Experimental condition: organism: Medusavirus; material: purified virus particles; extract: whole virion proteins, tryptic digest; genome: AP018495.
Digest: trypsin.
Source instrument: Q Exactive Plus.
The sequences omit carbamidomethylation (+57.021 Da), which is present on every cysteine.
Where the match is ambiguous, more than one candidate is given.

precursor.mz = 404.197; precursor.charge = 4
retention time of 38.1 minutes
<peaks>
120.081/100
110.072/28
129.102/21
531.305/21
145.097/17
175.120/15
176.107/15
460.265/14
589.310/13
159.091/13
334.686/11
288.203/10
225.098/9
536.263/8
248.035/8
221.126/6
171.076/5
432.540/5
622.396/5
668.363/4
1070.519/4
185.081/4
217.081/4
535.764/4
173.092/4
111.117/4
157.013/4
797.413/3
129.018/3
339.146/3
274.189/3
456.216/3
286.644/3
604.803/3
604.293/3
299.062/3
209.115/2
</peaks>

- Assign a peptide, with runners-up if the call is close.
  FTASHCLEHAWVR, 99%

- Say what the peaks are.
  {"110.072": "Imm-H", "120.081": "Imm-F", "145.097": "TA-CO internal", "159.091": "Imm-W", "173.092": "TA internal", "175.120": "y1", "221.126": "a2", "225.098": "SH internal", "274.189": "y2", "334.686": "y5^2+", "460.265": "y3", "531.305": "y4", "535.764": "y8^2+", "604.293": "y9^2+", "668.363": "y5", "797.413": "y6", "1070.519": "y8"}

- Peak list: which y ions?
  y1, y2, y3, y4, y5, y6, y8 and y9.

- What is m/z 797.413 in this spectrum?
  m/z: 797.413 | Ion: y6 | Description: the last 6 residues (EHAWVR), charge 1+

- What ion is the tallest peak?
  m/z 120.081 is Imm-F: the immonium ion of phenylalanine.